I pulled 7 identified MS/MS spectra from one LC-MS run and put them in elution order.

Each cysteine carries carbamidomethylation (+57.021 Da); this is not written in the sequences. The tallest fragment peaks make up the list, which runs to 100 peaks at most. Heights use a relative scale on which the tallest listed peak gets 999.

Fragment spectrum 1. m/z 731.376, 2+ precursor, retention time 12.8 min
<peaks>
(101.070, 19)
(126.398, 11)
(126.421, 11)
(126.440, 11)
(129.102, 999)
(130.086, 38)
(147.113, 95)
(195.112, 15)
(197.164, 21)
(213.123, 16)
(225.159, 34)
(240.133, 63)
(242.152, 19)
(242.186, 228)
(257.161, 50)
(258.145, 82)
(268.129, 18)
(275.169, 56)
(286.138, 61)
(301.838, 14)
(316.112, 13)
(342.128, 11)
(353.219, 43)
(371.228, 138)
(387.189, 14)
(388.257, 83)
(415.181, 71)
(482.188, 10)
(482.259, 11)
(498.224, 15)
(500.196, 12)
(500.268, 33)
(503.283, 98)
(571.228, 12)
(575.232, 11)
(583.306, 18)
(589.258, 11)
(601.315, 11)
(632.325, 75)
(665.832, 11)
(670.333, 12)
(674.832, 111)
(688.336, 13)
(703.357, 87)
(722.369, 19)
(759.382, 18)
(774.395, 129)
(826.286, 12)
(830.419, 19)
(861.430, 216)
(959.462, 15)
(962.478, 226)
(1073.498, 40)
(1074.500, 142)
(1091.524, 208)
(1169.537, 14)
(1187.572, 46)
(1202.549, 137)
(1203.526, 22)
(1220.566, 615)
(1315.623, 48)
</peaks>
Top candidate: LKEETSAAEDLQK [confident, 99%]
Formula: C61H104N16O25
Taxon: Sordaria macrospora
Assigned peaks: 101.070 (imm Q); 129.102 (y1-H2O); 130.086 (y1-NH3); 147.113 (y1); 225.159 (b2-NH3); 242.186 (b2); 257.161 (y2-H2O); 258.145 (y2-NH3); 275.169 (y2); 316.112 (internal AED); 353.219 (b3-H2O); 371.228 (b3); 387.189 (internal KEE); 388.257 (y3); 482.259 (b4-H2O); 500.268 (b4); 503.283 (y4); 583.306 (b5-H2O); 601.315 (b5); 632.325 (y5); 665.832 (y12-H2O++); 670.333 (b6-H2O); 674.832 (y12++); 703.357 (y6); 722.369 (parent-H2O++); 759.382 (b7); 774.395 (y7); 830.419 (b8); 861.430 (y8); 959.462 (b9); 962.478 (y9); 1073.498 (y10-H2O); 1074.500 (b10); 1091.524 (y10); 1187.572 (b11); 1202.549 (y11-H2O); 1203.526 (y11-NH3); 1220.566 (y11); 1315.623 (b12)

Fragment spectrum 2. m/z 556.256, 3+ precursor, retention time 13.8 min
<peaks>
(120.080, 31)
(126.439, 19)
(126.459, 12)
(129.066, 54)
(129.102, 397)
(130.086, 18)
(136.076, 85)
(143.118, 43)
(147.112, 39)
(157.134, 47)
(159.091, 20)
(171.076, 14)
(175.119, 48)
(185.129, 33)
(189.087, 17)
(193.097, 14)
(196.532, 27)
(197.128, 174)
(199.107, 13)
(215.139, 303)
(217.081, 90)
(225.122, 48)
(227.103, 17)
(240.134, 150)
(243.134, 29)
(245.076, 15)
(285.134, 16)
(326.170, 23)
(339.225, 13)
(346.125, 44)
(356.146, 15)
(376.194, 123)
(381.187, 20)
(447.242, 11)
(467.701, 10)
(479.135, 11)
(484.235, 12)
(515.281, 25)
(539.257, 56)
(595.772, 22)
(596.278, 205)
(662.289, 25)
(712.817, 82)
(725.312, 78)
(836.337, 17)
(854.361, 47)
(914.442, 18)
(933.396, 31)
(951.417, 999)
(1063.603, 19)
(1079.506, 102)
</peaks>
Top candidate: EITDEKPEEGYSNR [confident, 99%]
Formula: C69H107N19O29
Taxon: Sordaria macrospora
Assigned peaks: 136.076 (imm Y); 175.119 (y1); 189.087 (internal TD-CO); 199.107 (internal PE-CO); 215.139 (a2); 217.081 (internal TD); 225.122 (b2-H2O); 227.103 (internal PE); 243.134 (b2); 245.076 (internal DE); 326.170 (b3-H2O); 346.125 (internal TDE); 356.146 (internal PEE); 376.194 (y3); 467.701 (y8-NH3++); 539.257 (y4); 595.772 (y10-H2O++); 596.278 (y5); 662.289 (y11++); 712.817 (y12++); 854.361 (y7); 951.417 (y8); 1079.506 (y9)

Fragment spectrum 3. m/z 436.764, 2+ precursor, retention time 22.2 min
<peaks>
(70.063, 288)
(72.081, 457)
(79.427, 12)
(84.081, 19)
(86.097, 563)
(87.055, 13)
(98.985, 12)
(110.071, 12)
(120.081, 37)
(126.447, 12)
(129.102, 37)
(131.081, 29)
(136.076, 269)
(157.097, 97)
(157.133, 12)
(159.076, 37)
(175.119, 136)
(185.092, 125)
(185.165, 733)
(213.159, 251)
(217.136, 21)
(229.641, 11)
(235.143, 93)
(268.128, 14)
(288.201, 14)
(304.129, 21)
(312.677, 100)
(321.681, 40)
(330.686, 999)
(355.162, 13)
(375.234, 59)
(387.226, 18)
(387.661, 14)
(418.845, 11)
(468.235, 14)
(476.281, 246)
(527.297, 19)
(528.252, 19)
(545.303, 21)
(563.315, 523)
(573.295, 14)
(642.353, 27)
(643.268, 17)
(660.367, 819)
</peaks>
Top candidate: VLPSTSIR [confident, 99%]
Formula: C38H69N11O12
Taxon: Sordaria macrospora
Assigned peaks: 72.081 (imm V); 86.097 (imm L/I); 157.097 (internal PS-CO); 175.119 (y1); 185.092 (internal PS); 185.165 (a2); 213.159 (b2); 229.641 (y4-H2O++); 288.201 (y2); 321.681 (y6-H2O++); 330.686 (y6++); 375.234 (y3); 387.226 (y7++); 476.281 (y4); 545.303 (y5-H2O); 563.315 (y5); 642.353 (y6-H2O); 660.367 (y6)

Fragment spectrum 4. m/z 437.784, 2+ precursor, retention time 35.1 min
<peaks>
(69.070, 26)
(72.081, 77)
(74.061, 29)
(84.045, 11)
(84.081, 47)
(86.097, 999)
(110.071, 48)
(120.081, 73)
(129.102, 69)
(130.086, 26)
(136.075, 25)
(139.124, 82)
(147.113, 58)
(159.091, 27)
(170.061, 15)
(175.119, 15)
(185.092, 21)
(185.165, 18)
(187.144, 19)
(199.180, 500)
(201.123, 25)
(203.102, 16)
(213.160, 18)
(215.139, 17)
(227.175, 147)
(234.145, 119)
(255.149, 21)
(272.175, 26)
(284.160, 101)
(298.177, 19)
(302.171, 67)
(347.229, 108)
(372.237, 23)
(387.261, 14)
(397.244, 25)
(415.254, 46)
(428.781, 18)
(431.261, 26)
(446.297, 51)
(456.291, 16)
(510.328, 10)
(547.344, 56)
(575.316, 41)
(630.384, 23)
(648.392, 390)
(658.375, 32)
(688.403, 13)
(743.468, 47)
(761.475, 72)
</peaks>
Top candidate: ILTTVLSK [confident, 99%]
Formula: C40H75N9O12
Taxon: Sordaria macrospora
Assigned peaks: 72.081 (imm V); 74.061 (imm T); 84.081 (imm K-NH3); 86.097 (imm L/I); 129.102 (y1-H2O); 130.086 (y1-NH3); 147.113 (y1); 185.092 (internal TT-H2O); 185.165 (internal VL-CO); 199.180 (a2); 201.123 (internal TV); 203.102 (internal TT); 213.160 (internal VL); 215.139 (y4-NH3++); 227.175 (b2); 234.145 (y2); 284.160 (internal TTV-H2O); 302.171 (internal TTV); 347.229 (y3); 372.237 (y7-H2O++); 415.254 (internal LTTV); 428.781 (parent-H2O++); 446.297 (y4); 510.328 (b5-H2O); 547.344 (y5); 630.384 (y6-H2O); 648.392 (y6); 743.468 (y7-H2O); 761.475 (y7)

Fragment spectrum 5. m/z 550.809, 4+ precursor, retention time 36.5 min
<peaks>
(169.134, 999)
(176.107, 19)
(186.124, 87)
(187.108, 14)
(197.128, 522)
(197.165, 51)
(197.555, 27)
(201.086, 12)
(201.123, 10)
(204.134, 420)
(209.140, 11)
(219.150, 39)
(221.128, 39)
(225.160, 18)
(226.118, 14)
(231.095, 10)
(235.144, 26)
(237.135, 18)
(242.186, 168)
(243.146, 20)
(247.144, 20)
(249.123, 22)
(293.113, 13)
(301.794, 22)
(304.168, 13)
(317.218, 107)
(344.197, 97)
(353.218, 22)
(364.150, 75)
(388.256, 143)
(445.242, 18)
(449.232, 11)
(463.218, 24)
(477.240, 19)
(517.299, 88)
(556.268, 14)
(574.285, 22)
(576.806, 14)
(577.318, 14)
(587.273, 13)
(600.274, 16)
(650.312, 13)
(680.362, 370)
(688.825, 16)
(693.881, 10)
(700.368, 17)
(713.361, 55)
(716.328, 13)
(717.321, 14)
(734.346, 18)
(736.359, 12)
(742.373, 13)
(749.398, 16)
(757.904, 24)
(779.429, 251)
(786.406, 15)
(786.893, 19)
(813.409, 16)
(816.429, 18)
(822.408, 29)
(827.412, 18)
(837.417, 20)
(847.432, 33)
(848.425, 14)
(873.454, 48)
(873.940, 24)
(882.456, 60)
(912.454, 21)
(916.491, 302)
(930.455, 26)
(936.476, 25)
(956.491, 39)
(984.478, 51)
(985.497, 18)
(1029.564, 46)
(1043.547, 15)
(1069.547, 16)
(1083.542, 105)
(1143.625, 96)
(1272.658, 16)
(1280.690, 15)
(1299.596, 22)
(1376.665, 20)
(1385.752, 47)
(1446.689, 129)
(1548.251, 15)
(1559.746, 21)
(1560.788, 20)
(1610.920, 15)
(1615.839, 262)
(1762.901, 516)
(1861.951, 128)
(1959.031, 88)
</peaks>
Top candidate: IKPVFTENKNIHVYEAIGK [confident, 99%]
Formula: C102H162N26O28
Taxon: Sordaria macrospora
Assigned peaks: 169.134 (internal PV-CO); 186.124 (y2-H2O); 187.108 (y2-NH3); 197.128 (internal PV); 201.086 (internal EA); 204.134 (y2); 209.140 (internal HV-CO); 219.150 (internal VF-CO); 221.128 (internal FT-CO); 225.160 (b2-NH3); 237.135 (internal HV); 242.186 (b2); 243.146 (internal NK); 247.144 (internal VF); 249.123 (internal FT); 293.113 (internal YE); 317.218 (y3); 344.197 (internal PVF); 364.150 (internal YEA); 388.256 (y4); 445.242 (internal PVFT); 463.218 (internal VYEA); 517.299 (y5); 574.285 (internal PVFTE); 577.318 (b10-H2O++); 680.362 (y6); 749.398 (y13-NH3++); 757.904 (y13++); 779.429 (y7); 873.454 (y15-NH3++); 916.491 (y8); 1029.564 (y9); 1143.625 (y10); 1385.752 (y12); 1615.839 (y14); 1762.901 (y15); 1959.031 (y17)

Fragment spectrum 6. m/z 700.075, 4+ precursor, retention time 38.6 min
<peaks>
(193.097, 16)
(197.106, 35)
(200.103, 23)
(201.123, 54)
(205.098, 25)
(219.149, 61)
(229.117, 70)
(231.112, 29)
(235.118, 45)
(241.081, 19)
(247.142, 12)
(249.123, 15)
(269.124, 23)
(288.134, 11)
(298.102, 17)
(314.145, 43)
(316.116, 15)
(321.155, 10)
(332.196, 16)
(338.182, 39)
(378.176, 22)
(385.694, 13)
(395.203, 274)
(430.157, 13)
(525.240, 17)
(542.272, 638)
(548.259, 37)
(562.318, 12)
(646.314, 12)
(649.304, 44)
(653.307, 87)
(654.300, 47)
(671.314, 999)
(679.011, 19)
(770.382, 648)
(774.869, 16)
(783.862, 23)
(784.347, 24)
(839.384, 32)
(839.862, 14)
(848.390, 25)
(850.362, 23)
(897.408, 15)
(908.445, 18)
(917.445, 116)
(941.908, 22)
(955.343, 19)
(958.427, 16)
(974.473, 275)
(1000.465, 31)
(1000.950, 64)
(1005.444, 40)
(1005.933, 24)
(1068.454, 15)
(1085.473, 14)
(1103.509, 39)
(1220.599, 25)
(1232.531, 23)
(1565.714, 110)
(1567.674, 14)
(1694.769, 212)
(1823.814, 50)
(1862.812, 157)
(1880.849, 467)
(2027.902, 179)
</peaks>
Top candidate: GAANPHTGGSKLESSGGGEEGFVEFGYR [confident, 99%]
Formula: C120H177N35O43
Taxon: Sordaria macrospora
Assigned peaks: 200.103 (b3); 201.123 (internal VE-CO); 205.098 (internal GF); 219.149 (internal FV-CO); 229.117 (internal VE); 235.118 (internal PH); 247.142 (internal FV); 298.102 (internal GEE-H2O); 314.145 (b4); 316.116 (internal GEE); 321.155 (y2-NH3); 338.182 (y2); 378.176 (y3-NH3); 385.694 (y6++); 395.203 (y3); 525.240 (y4-NH3); 542.272 (y4); 548.259 (b6); 649.304 (b7); 653.307 (y5-H2O); 671.314 (y5); 770.382 (y6); 917.445 (y7); 974.473 (y8); 1005.444 (b22-H2O++); 1005.933 (b22-NH3++); 1103.509 (y9); 1220.599 (b13); 1694.769 (b19); 1823.814 (b20); 1862.812 (b21-H2O); 1880.849 (b21); 2027.902 (b22)

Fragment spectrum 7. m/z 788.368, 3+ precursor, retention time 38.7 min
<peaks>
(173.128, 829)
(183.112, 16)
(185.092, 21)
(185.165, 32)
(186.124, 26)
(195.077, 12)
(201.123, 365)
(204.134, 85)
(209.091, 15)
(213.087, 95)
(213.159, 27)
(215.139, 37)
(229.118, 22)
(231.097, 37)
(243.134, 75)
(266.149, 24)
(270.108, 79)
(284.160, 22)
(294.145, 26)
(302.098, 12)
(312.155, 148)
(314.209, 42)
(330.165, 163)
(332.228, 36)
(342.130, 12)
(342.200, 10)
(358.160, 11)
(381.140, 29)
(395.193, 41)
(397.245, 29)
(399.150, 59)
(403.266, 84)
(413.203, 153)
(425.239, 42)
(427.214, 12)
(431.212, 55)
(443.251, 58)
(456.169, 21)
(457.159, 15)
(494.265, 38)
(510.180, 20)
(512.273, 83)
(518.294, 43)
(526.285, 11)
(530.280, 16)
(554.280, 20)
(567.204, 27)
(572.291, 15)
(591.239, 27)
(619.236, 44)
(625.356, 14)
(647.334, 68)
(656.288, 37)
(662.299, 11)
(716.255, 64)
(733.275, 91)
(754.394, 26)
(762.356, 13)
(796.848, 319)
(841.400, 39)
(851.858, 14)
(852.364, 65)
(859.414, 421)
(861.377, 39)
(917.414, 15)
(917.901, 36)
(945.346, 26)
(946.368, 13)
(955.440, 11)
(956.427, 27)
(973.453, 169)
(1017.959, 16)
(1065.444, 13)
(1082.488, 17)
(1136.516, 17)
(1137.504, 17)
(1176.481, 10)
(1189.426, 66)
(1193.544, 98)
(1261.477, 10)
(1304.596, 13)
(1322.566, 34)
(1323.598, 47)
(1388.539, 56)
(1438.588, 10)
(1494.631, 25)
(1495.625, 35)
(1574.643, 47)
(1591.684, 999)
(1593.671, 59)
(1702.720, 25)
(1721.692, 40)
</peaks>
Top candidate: TVETVLEPGDEGYNPDEDAKGK [confident, 99%]
Formula: C100H155N25O41
Taxon: Sordaria macrospora
Assigned peaks: 173.128 (a2); 183.112 (b2-H2O); 185.092 (internal PD-CO); 185.165 (internal VL-CO); 186.124 (y2-H2O); 201.123 (b2); 204.134 (y2); 213.087 (internal PD); 213.159 (internal VL); 215.139 (internal LE-CO); 229.118 (internal VE); 231.097 (internal ET); 243.134 (internal LE); 270.108 (internal PGD); 302.098 (internal GDE); 312.155 (b3-H2O); 314.209 (internal TVL); 330.165 (b3); 332.228 (y3); 342.130 (internal PDE); 342.200 (internal VLE); 399.150 (internal EPGD); 403.266 (y4); 413.203 (b4-H2O); 431.212 (b4); 443.251 (internal ETVL); 456.169 (internal NPDE); 457.159 (internal PDED); 512.273 (b5-H2O); 518.294 (y5); 530.280 (b5); 619.236 (internal PGDEGY); 625.356 (b6-H2O); 647.334 (y6); 656.288 (internal PDEDAK); 754.394 (b7-H2O); 762.356 (y7); 841.400 (y8-H2O); 851.858 (y16-H2O++); 852.364 (y16-NH3++); 859.414 (y8); 917.414 (y17++); 955.440 (y9-H2O); 956.427 (y9-NH3); 973.453 (y9); 1136.516 (y10); 1193.544 (y11); 1494.631 (y14); 1495.625 (y14 isotope); 1574.643 (y15-NH3); 1591.684 (y15); 1702.720 (y16-H2O)

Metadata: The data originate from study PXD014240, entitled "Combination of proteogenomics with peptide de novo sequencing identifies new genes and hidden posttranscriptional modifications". Species of origin: Sordaria macrospora. The sample: strain: R19027 (wild type); genotype: wild type; genome: PRJNA391581; material: mycelium; time: 7 days; medium: BMM liquid medium; method: trypsin digestion, pH 8. Enzymatic digestion was performed using trypsin.